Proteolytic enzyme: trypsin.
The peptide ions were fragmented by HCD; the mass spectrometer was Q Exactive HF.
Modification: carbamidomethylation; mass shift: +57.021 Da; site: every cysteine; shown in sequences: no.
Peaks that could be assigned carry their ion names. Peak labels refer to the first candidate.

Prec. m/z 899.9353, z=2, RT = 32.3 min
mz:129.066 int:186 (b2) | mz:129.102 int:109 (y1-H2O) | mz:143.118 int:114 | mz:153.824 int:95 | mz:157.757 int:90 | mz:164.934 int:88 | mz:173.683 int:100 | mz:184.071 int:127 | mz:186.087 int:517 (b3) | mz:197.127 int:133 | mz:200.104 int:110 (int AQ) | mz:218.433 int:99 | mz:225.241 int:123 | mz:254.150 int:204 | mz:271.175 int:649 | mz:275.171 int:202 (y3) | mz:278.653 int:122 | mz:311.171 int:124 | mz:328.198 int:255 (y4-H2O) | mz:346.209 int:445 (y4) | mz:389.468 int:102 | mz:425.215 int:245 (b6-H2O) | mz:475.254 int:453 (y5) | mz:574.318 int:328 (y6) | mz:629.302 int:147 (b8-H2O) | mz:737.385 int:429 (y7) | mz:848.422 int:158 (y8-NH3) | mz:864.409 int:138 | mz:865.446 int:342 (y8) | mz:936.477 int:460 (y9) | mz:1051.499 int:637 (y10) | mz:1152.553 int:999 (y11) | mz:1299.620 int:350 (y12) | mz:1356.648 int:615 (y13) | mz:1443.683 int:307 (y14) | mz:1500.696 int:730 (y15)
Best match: GAGLGSGFTDAQYVEAGAK
Probability correct: 99%
PTMs: none; Mass error: +1.5 ppm; Matched intensity: 78%; Bonds covered: 15 of 18; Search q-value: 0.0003; Measured neutral mass: 1797.856 Da; Residues whose order the peaks leave open: G1-A2, G17-K19